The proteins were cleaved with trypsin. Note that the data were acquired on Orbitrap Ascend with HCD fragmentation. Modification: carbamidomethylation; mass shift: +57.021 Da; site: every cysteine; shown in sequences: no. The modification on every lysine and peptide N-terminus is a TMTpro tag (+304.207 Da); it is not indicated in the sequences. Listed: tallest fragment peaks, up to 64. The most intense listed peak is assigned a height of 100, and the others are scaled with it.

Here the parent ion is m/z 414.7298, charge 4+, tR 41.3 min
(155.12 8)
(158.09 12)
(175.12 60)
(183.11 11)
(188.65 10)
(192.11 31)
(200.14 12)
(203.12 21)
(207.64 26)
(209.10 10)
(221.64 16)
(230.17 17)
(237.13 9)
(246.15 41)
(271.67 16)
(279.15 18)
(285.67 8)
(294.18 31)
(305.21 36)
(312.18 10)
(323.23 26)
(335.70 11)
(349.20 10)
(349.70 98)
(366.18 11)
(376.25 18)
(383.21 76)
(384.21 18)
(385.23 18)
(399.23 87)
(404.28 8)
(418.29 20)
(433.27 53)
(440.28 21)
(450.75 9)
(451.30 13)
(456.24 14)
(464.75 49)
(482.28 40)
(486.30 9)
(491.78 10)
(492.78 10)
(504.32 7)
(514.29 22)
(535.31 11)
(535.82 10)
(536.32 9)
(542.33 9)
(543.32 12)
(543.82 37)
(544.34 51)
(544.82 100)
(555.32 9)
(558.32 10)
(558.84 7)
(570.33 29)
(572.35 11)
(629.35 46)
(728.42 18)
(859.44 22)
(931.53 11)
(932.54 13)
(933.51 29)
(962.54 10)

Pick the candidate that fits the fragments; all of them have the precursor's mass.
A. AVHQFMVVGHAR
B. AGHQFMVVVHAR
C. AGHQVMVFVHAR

Option C. Looking at matched b and y ions, we get 5 for A, 10 for B and 15 for C.

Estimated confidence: secure, 99%
Peaks accounted for: 158.09: y1-NH3, 175.12: y1, 192.11: y3++, 209.10: internal-HA, 237.13: internal-VH, 246.15: y2, 285.67: b3++, 305.21: cleaved tag, 349.70: b4++, 366.18: y3-NH3, 376.25: b1, 383.21: y3, 399.23: b5++, 433.27: b2, 456.24: b6-NH3++, 464.75: b6++, 482.28: y4, 514.29: b7++, 542.33: a3, 570.33: b3, 629.35: y5, 728.42: y6, 859.44: y7